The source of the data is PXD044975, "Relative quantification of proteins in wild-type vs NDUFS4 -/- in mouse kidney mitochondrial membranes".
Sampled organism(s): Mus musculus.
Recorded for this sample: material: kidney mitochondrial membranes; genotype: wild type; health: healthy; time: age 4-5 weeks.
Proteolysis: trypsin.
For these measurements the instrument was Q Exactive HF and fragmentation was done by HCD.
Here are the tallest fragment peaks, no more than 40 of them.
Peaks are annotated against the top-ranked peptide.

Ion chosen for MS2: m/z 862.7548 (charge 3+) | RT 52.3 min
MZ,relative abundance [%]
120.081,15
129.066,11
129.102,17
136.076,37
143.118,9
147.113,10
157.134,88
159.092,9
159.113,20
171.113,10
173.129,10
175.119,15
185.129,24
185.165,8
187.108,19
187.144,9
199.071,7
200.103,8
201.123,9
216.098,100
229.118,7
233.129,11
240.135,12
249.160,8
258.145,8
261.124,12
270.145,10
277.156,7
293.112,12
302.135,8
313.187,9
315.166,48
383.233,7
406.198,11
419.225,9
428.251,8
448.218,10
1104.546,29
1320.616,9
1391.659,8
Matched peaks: 147.113 y1 +K, 1104.546 y9, 1320.616 y11 +SE, 1391.659 y12 +A, 216.098 b2 +TN, 315.166 b3 +V, 428.251 b4 +L, 129.102 y1-H2O, 199.071 b2-NH3, 313.187 internal LAQ, 406.198 internal LYE, 136.076 immonium Y
Leading candidate: TNVLYELAQYASEPSEQEHLHK 90%
Modified residues: none | Calculated monoisotopic mass: 2585.2398 Da | Precursor error: +1.1 ppm | Explained intensity: 43% | Bonds covered: 7 of 21 | Species: Mus musculus | Residues the ladder does not order: T1-N2, Y5-Y10, S12-E13, P14-H21